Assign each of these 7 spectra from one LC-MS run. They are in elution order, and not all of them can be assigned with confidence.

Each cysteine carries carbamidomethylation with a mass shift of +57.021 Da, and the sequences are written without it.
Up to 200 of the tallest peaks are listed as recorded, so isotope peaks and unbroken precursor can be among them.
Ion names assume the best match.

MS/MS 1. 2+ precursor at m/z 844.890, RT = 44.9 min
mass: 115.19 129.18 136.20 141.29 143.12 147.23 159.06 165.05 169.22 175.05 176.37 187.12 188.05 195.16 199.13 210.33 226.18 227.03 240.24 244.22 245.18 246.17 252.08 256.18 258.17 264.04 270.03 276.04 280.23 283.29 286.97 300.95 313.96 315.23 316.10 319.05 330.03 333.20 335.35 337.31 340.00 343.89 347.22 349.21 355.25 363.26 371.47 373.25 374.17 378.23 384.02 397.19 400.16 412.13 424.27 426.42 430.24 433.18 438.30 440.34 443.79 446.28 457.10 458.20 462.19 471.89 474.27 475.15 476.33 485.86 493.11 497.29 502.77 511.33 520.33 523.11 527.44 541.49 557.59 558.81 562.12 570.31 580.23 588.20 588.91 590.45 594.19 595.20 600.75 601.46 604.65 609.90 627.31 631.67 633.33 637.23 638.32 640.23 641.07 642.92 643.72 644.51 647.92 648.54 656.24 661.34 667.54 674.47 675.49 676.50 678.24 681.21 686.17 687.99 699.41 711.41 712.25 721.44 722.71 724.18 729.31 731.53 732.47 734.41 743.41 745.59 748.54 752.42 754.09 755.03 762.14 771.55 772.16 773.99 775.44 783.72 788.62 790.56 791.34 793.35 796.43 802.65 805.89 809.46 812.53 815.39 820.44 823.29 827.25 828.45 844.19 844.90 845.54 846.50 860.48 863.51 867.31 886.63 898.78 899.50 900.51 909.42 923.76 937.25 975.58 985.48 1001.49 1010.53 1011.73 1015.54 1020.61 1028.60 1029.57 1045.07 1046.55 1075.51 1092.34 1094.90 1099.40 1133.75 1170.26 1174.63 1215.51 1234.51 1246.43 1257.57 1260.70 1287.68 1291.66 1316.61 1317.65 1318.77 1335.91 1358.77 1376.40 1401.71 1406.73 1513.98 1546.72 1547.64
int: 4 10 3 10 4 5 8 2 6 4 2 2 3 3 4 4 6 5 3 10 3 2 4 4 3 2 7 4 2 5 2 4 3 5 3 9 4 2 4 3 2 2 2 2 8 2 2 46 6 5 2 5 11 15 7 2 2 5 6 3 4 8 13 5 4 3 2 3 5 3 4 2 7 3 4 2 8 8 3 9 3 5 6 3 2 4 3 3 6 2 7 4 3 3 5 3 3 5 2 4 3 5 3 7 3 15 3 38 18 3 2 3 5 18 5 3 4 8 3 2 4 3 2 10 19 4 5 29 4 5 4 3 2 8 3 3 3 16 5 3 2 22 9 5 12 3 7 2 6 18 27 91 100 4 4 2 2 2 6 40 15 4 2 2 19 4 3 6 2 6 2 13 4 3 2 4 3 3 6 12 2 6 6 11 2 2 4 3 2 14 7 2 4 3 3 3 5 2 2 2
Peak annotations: 147.23: y_1, 373.25: y_3, 520.33: y_4, 674.47: y_6, 802.65: y_7, 899.50: y_8, 1028.60: y_9, 687.99: y_11++, 745.59: y_12++, 1546.72: y_13, 773.99: y_13++, 809.46: y_14++, 143.12: b_2, 315.23: b_4, 475.15: b_5, 661.34: b_6, 1015.54: b_9, 1316.61: b_12, 129.18: y_1-H2O, 258.17: y_2-H2O, 355.25: y_3-H2O, 115.19: a_2, 633.33: a_6, 159.06: immonium W, 374.17: y_3 isotope, 675.49: y_6 isotope, 900.51: y_8 isotope, 1029.57: y_9 isotope, 1317.65: b_12 isotope, 1547.64: y_13 isotope
Leading candidate: AAGN[Deamidated]CWEPKPGFPEK
Reliability: secure
Calculated monoisotopic mass: 1687.7664 Da; Bonds covered: 12 of 14

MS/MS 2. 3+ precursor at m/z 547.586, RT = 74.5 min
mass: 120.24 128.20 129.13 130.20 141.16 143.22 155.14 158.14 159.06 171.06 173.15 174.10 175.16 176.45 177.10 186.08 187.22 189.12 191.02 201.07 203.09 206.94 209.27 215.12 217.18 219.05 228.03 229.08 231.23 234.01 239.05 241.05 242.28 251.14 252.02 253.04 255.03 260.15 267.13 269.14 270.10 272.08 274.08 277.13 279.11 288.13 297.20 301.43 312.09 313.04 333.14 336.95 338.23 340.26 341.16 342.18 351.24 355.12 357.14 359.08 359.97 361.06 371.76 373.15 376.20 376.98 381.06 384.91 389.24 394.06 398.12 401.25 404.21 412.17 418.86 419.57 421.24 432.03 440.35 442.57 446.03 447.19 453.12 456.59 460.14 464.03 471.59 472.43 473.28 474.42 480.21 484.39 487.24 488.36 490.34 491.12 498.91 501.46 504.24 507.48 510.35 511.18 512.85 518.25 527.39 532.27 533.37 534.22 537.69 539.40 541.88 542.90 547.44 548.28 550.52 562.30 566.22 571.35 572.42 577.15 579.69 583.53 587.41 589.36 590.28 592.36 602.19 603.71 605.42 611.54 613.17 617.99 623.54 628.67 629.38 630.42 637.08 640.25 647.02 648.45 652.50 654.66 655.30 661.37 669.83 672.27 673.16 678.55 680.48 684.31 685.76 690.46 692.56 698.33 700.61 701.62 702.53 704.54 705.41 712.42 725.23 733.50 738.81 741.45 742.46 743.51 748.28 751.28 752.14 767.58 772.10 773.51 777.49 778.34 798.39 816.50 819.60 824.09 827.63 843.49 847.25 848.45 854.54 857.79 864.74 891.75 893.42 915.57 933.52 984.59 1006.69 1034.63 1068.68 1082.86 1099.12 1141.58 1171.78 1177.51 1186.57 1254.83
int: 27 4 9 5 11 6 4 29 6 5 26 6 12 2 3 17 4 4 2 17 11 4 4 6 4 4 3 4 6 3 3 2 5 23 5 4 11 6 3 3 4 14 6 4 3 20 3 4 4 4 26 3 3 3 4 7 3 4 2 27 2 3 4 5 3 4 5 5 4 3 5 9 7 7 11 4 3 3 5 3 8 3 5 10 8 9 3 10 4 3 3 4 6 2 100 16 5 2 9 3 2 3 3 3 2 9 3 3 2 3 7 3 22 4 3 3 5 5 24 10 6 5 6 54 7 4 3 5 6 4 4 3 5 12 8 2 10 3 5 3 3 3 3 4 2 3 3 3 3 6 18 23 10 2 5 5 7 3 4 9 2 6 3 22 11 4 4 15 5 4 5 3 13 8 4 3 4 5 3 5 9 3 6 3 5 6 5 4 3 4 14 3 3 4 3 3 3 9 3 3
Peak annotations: 175.16: y_1, 272.08: y_2, 359.08: y_3, 490.34: y_4, 589.36: y_5, 690.46: y_6, 777.49: y_7, 1177.51: y_11, 186.08: b_2, 333.14: b_3, 464.03: b_4, 751.28: b_7, 685.76: b_13++, 158.14: a_2 or y_1-NH3, 120.24: immonium F, 359.97: y_3 isotope, 590.28: y_5 isotope, 752.14: b_7 isotope, 778.34: y_7 isotope
Leading candidate: NAFMN[Deamidated]GDLSTVMSPR
Reliability: probable
Calculated monoisotopic mass: 1639.7334 Da; Bonds covered: 11 of 14; Protein match: Cobaltochelatase subunit CobS (cobS, A0A1S1NV46); Location: 256-270

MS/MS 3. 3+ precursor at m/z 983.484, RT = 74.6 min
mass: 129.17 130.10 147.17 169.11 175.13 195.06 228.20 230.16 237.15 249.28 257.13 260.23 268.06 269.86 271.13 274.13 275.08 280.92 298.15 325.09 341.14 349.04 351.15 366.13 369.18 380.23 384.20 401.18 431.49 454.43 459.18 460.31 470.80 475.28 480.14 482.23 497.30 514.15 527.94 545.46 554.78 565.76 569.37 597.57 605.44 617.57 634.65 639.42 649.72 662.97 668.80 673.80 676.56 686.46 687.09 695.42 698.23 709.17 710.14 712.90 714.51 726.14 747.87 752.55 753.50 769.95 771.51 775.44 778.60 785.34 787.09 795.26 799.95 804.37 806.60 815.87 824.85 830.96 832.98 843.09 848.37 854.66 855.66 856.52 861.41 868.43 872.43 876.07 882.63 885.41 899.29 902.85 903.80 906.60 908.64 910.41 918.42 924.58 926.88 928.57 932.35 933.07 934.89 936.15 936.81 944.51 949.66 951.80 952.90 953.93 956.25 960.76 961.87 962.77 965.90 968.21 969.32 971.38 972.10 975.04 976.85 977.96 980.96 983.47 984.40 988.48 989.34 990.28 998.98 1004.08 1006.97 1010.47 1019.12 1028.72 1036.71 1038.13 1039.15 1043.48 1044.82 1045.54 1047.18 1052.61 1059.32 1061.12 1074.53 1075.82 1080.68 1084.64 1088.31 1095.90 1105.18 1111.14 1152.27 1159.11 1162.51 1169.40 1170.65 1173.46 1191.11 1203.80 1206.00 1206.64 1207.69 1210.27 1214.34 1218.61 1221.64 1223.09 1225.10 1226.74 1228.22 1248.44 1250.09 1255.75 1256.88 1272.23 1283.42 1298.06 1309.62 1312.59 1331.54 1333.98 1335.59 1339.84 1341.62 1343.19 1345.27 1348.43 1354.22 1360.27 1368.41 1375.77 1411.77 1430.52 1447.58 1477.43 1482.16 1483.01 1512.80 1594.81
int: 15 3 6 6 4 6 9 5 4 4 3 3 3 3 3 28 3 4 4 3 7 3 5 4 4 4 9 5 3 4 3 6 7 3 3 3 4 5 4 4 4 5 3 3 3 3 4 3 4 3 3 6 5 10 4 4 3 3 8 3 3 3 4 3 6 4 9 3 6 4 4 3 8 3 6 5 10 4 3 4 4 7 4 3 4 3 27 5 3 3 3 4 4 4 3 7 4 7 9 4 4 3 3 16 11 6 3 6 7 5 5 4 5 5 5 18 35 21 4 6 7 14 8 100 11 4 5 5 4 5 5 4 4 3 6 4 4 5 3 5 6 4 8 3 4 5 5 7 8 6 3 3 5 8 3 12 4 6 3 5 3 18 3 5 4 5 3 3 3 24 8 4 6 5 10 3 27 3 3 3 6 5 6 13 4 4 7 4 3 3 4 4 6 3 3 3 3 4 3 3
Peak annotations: 175.13: y_1, 274.13: y_2, 460.31: y_4, 872.43: y_8, 971.38: y_9, 1084.64: y_10, 1375.77: y_12, 1047.18: y_18++, 1169.40: y_20++, 1226.74: y_21++, 1283.42: y_22++, 1339.84: y_23++, 271.13: b_2, 384.20: b_3, 497.30: b_4, 933.07: b_15++
Leading candidate: VK[Carbamyl]LLDEDTEEEKTYQLVGEPEADVR
Reliability: favoured
Next best: [Carbamyl]-VKLLDEDTEEEKTYQLVGEPEADVR - outside chance
Too few site-determining ions to place the modification firmly.

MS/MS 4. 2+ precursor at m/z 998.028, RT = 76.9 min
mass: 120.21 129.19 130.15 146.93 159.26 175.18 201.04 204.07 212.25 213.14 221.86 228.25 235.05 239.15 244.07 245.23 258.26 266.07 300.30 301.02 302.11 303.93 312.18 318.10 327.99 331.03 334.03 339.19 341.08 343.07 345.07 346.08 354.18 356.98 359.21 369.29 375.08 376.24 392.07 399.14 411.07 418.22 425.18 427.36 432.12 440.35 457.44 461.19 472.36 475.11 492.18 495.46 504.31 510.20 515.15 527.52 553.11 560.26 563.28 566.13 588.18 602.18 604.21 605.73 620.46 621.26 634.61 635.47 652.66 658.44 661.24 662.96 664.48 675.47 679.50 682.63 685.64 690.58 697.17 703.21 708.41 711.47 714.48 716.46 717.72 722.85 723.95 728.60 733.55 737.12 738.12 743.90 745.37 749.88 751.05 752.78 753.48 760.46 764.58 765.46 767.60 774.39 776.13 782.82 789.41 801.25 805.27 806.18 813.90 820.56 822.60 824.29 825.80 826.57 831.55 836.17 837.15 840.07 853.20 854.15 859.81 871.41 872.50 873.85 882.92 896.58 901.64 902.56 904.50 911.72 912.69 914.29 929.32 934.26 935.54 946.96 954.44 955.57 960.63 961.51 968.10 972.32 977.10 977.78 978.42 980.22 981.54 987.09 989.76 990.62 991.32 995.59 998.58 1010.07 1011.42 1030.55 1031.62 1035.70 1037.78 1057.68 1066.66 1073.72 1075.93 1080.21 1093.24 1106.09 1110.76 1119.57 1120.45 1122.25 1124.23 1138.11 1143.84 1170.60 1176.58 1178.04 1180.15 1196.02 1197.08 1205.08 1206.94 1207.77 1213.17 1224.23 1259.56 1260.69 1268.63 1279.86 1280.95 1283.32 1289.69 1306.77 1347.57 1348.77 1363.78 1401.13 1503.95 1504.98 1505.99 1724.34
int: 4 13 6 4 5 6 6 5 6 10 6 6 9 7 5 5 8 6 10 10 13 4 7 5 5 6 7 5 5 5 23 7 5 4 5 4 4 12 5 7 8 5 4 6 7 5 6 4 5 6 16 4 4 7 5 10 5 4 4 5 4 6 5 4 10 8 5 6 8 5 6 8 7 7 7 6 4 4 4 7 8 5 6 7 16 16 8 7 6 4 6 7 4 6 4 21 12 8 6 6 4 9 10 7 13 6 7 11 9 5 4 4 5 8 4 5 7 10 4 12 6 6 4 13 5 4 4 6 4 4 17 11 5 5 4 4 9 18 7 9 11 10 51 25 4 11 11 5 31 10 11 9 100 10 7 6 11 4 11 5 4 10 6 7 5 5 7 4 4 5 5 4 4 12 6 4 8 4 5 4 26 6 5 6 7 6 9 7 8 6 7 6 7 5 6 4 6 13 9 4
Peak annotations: 146.93: y_1, 376.24: y_3, 620.46: y_5, 767.60: y_6, 977.78: y_8, 1206.94: y_10, 1503.95: y_13, 345.07: b_3, 492.18: b_4, 789.41: b_7, 752.78: y_13++ or b_13++, 120.21: immonium F, 1207.77: y_10 isotope
Leading candidate: [Carbamyl]-SVDFPSLTKPLFEDTKK
Reliability: outside chance

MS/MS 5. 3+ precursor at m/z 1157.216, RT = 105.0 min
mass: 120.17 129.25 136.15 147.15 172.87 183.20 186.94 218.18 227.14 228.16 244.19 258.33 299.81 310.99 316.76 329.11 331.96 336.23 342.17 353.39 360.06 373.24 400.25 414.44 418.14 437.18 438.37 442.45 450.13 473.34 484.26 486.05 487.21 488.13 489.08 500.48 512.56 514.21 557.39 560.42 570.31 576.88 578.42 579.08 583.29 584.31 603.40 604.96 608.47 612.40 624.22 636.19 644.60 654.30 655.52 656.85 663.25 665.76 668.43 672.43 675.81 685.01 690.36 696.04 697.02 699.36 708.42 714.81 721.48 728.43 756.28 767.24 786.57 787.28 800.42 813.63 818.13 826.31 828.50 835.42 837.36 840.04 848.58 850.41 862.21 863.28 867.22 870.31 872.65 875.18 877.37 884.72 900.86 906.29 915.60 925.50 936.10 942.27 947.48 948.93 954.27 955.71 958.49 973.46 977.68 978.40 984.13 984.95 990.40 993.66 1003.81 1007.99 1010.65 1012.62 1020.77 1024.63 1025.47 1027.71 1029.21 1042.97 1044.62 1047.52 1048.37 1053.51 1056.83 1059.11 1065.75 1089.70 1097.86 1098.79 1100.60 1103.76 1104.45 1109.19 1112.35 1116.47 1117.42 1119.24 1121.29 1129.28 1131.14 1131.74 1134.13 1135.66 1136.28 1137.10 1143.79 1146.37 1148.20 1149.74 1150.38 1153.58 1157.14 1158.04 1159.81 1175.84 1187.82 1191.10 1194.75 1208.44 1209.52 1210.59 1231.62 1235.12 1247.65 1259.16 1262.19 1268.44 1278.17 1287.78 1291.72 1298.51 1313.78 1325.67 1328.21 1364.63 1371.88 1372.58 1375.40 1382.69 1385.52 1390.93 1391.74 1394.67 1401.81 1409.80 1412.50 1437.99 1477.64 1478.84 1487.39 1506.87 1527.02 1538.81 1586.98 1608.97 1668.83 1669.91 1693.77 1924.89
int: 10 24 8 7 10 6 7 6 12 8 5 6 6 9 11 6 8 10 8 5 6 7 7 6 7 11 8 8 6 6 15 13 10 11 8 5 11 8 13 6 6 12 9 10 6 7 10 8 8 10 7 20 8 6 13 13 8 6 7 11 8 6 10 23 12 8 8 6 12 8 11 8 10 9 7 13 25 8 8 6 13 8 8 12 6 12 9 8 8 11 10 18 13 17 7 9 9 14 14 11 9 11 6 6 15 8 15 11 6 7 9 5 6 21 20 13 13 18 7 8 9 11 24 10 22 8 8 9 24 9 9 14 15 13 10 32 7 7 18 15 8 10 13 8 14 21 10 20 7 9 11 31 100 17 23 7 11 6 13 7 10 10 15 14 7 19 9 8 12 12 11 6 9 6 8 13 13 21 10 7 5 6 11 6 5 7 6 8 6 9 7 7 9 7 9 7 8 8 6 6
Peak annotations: none made
Leading candidate: no peptide assigned

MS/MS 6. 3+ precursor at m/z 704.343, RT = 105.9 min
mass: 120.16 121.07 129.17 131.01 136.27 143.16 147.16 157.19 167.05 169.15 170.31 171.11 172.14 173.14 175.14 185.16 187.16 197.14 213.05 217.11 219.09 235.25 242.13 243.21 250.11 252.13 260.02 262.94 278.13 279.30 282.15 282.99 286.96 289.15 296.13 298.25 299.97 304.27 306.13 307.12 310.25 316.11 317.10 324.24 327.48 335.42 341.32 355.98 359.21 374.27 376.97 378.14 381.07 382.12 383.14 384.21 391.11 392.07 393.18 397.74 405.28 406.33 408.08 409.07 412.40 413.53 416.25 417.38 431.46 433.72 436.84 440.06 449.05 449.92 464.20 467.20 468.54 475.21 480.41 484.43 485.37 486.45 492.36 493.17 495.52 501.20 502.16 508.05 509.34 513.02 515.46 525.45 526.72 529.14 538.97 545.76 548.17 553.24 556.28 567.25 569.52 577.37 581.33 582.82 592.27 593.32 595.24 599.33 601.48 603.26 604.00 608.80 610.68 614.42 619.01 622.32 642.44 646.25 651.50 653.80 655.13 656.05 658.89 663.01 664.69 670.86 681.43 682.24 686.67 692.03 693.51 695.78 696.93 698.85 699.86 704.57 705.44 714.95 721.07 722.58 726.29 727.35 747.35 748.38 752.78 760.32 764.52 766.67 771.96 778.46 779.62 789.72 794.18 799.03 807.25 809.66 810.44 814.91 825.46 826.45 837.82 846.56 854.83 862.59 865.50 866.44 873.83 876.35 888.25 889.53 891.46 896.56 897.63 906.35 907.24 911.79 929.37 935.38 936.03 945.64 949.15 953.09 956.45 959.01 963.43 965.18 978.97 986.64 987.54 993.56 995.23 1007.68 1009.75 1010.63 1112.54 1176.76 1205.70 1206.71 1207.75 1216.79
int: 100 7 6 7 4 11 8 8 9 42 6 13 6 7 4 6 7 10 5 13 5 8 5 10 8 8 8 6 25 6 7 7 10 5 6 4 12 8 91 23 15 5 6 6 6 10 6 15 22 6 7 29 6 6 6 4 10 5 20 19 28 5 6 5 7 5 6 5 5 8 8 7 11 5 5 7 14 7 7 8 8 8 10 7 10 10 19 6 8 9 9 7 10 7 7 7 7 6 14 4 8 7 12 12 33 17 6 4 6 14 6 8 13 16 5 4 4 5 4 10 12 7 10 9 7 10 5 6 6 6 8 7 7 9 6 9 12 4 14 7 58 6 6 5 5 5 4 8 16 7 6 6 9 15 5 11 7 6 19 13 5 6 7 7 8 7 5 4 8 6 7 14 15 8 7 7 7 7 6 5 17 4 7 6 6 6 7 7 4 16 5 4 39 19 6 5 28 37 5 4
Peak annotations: 147.16: y_1, 278.13: y_2, 393.18: y_3, 197.14: y_3++, 556.28: y_4, 726.29: y_6, 825.46: y_7, 896.56: y_8, 1009.75: y_9, 1205.70: y_11, 603.26: y_11++, 306.13: b_2, 405.28: b_3, 492.36: b_4, 906.35: b_8, 502.16: b_9++, 120.16: immonium F, 406.33: b_3 isotope, 727.35: y_6 isotope, 826.45: y_7 isotope, 1010.63: y_9 isotope
Leading candidate: [Carbamyl]-DFVSDNGQPVLAVAVYDMK
Reliability: probable
Calculated monoisotopic mass: 2110.0041 Da; Bonds covered: 13 of 18; Protein match: Invasion-associated locus B family protein (BK022_24090, A0A1S1P127); Location: 102-120

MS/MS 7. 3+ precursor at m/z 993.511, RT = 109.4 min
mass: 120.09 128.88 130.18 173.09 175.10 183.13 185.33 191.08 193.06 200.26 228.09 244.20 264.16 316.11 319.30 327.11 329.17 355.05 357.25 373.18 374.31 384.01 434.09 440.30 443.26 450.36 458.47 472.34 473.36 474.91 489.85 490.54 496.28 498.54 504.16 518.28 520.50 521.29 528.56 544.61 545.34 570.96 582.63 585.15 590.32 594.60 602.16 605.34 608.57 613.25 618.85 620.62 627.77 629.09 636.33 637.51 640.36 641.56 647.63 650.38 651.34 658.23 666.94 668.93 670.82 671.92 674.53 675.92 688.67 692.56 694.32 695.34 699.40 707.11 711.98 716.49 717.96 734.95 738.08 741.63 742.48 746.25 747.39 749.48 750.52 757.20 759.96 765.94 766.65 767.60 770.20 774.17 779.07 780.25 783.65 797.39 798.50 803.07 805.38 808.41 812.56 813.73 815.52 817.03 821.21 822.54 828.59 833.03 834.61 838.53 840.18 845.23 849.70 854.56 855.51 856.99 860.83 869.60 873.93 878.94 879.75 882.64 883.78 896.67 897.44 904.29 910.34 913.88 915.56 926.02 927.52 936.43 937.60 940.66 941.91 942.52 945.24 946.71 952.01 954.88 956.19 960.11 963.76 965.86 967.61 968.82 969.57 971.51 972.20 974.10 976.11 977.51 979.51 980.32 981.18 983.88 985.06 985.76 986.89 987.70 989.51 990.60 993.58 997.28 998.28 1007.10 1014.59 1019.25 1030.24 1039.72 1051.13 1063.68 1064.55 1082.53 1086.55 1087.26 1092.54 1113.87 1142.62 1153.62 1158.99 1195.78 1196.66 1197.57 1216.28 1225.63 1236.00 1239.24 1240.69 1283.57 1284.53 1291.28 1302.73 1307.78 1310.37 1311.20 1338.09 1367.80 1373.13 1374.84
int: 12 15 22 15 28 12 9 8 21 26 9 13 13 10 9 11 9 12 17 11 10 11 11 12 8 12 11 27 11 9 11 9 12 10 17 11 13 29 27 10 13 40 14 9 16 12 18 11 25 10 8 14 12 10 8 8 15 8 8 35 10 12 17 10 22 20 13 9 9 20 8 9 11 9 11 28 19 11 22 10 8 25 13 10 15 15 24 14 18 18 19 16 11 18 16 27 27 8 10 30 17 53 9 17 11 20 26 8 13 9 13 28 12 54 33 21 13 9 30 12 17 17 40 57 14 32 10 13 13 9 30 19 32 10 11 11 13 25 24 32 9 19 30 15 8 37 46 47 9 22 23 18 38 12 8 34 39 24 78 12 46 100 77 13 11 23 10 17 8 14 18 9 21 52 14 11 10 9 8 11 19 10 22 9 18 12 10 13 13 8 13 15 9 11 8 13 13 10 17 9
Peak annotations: 193.06: y_2, 264.16: y_3, 650.38: y_6, 854.56: y_8, 969.57: y_9, 1082.53: y_10, 1195.78: y_11, 1367.80: y_13, 357.25: b_3, 545.34: b_5, 716.49: b_6, 813.73: b_7, 570.96: b_10++, 757.20: b_14++, 1307.78: b_24++, 883.78: b_17-H2O++, 120.09: immonium F, 651.34: y_6 isotope, 855.51: y_8 isotope
Leading candidate: KIDGMK[Carbamyl]PIDVVTGDVTALLDGFRETASS
Reliability: uncertain
Next best: [Carbamyl]-KIDGMKPIDVVTGDVTALLDGFRETASS - outside chance
Too few site-determining ions to place the modification firmly.

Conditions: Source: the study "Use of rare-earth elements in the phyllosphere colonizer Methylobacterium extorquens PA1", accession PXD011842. Sample species: Methylorubrum extorquens PA1. Digested with trypsin. The spectra come from Orbitrap Fusion, and fragmentation was by HCD. Fragment m/z values are accurate only to about 0.5.